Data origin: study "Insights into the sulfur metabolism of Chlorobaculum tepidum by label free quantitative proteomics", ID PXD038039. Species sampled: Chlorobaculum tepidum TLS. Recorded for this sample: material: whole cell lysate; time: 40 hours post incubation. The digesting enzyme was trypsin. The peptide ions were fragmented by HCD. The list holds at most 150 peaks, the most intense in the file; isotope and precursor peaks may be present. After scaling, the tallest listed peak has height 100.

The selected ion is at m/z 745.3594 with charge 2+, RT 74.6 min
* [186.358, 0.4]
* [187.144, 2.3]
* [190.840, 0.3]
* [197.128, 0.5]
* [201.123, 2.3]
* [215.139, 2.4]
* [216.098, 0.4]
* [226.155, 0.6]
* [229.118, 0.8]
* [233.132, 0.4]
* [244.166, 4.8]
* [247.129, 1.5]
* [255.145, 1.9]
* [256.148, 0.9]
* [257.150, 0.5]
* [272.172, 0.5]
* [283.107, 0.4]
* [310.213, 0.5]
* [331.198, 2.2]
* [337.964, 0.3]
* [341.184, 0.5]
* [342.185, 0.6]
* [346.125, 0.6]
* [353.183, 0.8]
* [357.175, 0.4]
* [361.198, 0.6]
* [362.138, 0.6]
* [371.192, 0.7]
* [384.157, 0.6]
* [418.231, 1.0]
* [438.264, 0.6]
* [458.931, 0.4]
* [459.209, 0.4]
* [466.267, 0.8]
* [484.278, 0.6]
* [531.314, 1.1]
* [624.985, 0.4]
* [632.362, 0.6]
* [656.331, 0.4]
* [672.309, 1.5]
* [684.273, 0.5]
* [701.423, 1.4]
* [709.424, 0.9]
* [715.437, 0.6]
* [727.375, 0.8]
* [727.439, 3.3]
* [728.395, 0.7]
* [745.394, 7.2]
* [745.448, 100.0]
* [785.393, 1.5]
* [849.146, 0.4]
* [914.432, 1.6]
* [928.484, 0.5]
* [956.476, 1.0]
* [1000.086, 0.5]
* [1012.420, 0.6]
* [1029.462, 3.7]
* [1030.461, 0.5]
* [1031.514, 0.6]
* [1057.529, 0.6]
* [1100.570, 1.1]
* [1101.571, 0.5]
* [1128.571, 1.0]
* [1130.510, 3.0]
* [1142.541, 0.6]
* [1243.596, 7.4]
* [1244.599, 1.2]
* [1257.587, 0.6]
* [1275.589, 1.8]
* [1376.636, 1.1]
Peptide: ITDEIRNNTADLD
Reliability: 0.99
Mods: none
Precursor mass error: -0.9 ppm
Intensity explained: 15%
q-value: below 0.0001
Source protein: Oxidoreductase, Gfo/Idh/MocA family (CT0991, Q8KDQ4)
Location: 332-344
Protein's organism: Chlorobaculum tepidum
Measured neutral mass: 1488.704 Da
Ion assignments: 247.129 y2, 1031.514 y9, 1275.589 y11, 1376.636 y12, 215.139 b2, 459.209 b4, 728.395 b6, 956.476 b8, 1057.529 b9, 1128.571 b10, 1243.596 b11, 229.118 y2-H2O, 1142.541 y10-H2O, 1257.587 y11-H2O, 197.128 b2-H2O, 187.144 a2, 928.484 a8, 1100.570 a10, 346.125 int(TDE), 1101.571 a10 iso1, 1244.599 b11 iso1